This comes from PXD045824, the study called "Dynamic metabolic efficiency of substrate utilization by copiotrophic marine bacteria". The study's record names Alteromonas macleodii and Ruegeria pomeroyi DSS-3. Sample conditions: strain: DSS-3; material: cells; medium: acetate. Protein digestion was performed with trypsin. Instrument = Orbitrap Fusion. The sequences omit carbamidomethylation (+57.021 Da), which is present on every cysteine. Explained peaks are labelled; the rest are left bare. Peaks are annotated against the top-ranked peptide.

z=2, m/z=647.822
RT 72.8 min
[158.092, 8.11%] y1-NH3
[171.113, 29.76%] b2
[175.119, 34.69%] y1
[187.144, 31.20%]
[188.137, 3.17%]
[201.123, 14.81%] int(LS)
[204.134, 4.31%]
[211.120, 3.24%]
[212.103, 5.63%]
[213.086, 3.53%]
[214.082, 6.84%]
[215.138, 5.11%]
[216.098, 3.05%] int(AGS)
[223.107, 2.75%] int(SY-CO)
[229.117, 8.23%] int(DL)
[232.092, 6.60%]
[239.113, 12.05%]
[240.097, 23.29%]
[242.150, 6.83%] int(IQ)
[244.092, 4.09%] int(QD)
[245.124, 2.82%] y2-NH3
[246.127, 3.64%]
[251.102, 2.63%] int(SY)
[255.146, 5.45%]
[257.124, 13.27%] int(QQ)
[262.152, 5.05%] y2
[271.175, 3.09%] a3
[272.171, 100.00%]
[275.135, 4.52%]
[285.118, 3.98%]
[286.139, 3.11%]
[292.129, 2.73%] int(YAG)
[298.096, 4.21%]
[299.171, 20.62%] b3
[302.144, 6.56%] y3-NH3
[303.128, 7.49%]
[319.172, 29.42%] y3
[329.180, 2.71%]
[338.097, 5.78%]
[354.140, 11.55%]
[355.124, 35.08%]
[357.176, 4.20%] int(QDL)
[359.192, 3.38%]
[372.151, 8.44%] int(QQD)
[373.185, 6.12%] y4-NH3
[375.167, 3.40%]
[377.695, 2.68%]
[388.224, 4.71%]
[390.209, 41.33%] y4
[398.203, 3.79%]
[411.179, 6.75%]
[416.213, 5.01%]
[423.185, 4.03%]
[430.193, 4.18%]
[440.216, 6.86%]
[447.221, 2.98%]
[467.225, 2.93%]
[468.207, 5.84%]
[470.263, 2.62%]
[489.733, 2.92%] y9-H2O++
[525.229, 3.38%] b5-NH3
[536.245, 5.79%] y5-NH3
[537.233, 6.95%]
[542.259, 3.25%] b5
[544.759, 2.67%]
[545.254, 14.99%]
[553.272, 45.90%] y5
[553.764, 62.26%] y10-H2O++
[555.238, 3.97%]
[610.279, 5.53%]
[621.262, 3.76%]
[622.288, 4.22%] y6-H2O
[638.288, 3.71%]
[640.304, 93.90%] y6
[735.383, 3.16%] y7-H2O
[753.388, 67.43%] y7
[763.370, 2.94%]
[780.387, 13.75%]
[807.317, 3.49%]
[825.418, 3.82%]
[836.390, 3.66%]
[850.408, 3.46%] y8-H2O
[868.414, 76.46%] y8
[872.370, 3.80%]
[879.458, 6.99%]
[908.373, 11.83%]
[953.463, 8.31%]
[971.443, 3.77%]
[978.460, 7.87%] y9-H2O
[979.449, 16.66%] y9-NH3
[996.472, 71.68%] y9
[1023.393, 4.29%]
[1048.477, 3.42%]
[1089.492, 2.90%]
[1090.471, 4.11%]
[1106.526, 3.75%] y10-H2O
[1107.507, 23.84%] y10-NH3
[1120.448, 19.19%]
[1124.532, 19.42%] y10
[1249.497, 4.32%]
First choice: GIQQDLSYAGSR
Probability: 99%
Modifications: none | Molecular formula: C54H87N17O20 | Monoisotopic mass: 1293.6313 Da | Bond coverage: 10 of 11 | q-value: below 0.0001 | Protein match: Elongation factor 4 (lepA, Q5LUS0) | Position in protein: 430-441 | Taxon: Ruegeria pomeroyi | Precursor neutral mass: 1293.629 Da | Order not fixed by the main ion series: G1-I2